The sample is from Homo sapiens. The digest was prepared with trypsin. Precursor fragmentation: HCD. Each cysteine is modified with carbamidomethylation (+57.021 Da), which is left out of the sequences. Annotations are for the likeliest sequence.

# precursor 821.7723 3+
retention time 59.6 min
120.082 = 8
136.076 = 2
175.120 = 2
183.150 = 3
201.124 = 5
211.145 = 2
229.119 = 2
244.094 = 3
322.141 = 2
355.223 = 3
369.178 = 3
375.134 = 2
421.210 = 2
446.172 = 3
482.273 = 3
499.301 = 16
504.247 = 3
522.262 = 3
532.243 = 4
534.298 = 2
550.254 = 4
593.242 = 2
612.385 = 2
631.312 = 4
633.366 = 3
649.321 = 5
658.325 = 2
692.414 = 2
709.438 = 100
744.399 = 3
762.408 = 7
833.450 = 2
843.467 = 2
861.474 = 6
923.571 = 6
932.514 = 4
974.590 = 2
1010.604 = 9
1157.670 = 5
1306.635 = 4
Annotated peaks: imm(F) = 120.08 | imm(Y) = 136.08 | y1 = 175.12 | LP-CO internal = 183.15 | a2 = 201.12 | LP internal = 211.15 | b2 = 229.12 | NE internal = 244.09 | TGY internal = 322.14 | y6++ = 355.22 | b4-H2O = 369.18 | MNE internal = 375.13 | VTGY internal = 421.21 | AMNE internal = 446.17 | y4-NH3 = 482.27 | y4 = 499.30 | a5 = 522.26 | b5-H2O = 532.24 | b5 = 550.25 | y5 = 612.39 | b6-H2O = 631.31 | b6 = 649.32 | y6-NH3 = 692.41 | y6 = 709.44 | b7-H2O = 744.40 | b7 = 762.41 | b8-H2O = 843.47 | b8 = 861.47 | y8 = 923.57 | b9 = 932.51 | y9 = 1010.60 | y10 = 1157.67 | b12 = 1306.64
Suggested sequence: EVTGYVLVAMNEFSTLPLPNLR (prob. 0.99)
Organism: Homo sapiens